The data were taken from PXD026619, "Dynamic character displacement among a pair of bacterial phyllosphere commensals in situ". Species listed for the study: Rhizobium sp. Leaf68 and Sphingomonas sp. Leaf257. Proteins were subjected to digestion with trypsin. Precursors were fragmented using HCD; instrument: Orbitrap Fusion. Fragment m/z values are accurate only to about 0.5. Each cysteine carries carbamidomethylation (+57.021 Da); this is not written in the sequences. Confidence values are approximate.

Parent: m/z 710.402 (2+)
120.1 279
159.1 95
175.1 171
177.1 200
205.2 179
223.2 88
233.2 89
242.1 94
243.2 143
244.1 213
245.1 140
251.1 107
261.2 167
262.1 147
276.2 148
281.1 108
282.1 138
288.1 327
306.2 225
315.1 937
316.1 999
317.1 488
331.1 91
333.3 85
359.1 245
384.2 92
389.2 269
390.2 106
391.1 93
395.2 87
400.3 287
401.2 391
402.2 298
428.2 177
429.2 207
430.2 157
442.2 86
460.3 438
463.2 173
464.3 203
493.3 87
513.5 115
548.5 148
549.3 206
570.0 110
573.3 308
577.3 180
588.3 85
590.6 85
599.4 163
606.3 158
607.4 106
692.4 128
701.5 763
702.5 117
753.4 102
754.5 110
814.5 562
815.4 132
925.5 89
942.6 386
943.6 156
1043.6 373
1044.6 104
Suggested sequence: GFTATQLQIALTR
Confidence in the match: very high
Other contenders: nothing close
Chemical formula: C63H106N18O19
Backbone bonds with an ion: 10 of 12
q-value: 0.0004
Order not shown by the fragments: G1-F2, L7-Q8
Peak annotations: 120.1 immonium F, 175.1 y1, 177.1 a2, 205.2 b2, 276.2 y2, 288.1 b3-18, 306.2 b3, 359.1 b4-18, 389.2 y3, 442.2 y4-18, 460.3 y4, 573.3 y5, 588.3 b6-18, 606.3 b6, 814.5 y7, 815.4 y7 isotope, 942.6 y8, 943.6 y8 isotope, 1043.6 y9, 1044.6 y9 isotope